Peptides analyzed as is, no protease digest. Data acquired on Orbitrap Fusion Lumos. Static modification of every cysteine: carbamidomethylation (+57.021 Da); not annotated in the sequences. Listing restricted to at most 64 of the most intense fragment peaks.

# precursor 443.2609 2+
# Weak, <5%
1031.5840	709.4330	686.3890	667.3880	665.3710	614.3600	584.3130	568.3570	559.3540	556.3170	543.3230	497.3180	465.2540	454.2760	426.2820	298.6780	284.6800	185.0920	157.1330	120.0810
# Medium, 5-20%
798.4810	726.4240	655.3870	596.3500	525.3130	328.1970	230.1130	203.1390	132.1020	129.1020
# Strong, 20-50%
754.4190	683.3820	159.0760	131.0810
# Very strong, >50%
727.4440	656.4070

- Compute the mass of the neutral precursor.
  884.507 Da, from (m/z − 1.00728) × 2.

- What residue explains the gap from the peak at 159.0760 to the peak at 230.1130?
  The gap amounts to 71.0370; the matching residue is alanine (A) at residue mass 71.0371.

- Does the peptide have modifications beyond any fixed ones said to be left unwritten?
  No reportable modification.

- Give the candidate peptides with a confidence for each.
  {"SAAPRTVAL": "99%"}

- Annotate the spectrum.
  y6 (656.4070), y7 (727.4440), b8 (754.4190), b2 (159.0760), a2 (131.0810), b7 (683.3820), int(PRTVA) (525.3130), y1 (132.1020), y2 (203.1390), b3 (230.1130), a8 (726.4240), a7 (655.3870), y8 (798.4810), b6 (584.3130), int(PRTV) (454.2760), y5 (559.3540), y7-H2O (709.4330), a6 (556.3170), b7-H2O (665.3710), b5-H2O (465.2540)

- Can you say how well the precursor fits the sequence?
  Referenced to the computed m/z of 443.2613, the error is -0.8 ppm.

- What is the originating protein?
  HLA class II histocompatibility antigen, DP beta 1 chain (HLA-DPB1, P04440, Homo sapiens), residues 7 to 15.

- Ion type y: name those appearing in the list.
  y1, y2, y5, y6, y7 and y8.

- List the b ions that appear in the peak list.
  b2, b3, b6, b7 and b8.